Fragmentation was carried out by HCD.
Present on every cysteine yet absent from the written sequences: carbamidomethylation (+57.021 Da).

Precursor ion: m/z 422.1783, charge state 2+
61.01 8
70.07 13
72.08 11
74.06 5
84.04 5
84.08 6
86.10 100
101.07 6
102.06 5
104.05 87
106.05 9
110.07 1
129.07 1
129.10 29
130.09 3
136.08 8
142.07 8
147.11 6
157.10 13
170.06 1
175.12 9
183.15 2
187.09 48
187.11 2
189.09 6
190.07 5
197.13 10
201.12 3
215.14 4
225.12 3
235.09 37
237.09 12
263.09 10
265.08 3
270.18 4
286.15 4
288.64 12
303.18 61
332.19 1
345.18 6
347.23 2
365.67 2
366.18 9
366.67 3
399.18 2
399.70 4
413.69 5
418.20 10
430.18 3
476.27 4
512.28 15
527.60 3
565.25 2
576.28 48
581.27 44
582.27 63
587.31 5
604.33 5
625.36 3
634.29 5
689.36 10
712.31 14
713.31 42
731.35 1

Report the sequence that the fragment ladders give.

At charge 2+, a precursor m/z of 422.1783 gives a neutral mass of 842.342 Da.

Series: y; read from: C-terminus; start: water plus a proton (19.018):
y1 175.12: +156.10 = R
y2 303.18: +128.06 = Q
y3 418.20: +115.02 = D
y4 581.27: +163.07 = Y
y5 712.31: +131.04 = M
Subtracting the last y ion from MH+: 131.04 = M

The peptide MMYDQR is the match, with a theoretical mass of 842.341 Da.

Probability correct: 98%
Marked peaks:
104.05,immonium M
303.18,y2
581.27,y4
235.09,a2
712.31,y5
418.20,y3
263.09,b2
175.12,y1
136.08,immonium Y
101.07,immonium Q
84.04,immonium Q-17
286.15,y2-17